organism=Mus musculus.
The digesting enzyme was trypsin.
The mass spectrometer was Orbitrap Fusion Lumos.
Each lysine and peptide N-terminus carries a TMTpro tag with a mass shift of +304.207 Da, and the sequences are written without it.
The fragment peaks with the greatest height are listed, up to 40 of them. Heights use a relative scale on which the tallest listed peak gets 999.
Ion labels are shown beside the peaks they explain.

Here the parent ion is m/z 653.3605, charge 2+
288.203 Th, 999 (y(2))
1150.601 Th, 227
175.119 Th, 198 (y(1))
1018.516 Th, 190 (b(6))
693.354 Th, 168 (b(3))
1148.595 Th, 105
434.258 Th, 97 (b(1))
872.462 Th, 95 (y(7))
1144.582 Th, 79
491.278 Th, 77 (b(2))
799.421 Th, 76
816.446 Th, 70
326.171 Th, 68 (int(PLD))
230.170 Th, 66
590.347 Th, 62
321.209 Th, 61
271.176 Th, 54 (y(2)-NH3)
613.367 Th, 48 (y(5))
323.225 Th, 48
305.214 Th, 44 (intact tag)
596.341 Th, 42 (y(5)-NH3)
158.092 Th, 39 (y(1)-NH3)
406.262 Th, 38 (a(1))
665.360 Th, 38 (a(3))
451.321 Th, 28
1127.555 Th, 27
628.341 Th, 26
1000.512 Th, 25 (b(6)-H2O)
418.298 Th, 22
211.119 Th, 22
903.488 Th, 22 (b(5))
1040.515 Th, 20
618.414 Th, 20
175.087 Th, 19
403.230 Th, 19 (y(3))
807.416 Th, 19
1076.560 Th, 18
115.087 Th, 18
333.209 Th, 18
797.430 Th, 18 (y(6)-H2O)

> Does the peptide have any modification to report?
Affirmative: oxidation on W3.

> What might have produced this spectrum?
EGW[Oxidation]PLDIR (high)

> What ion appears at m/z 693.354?
For m/z 693.354, the assignment is b(3): the first 3 residues (EGW), charge 1+.

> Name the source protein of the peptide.
Aconitate hydratase, mitochondrial (Aco2, Q99KI0), residues 371 to 378.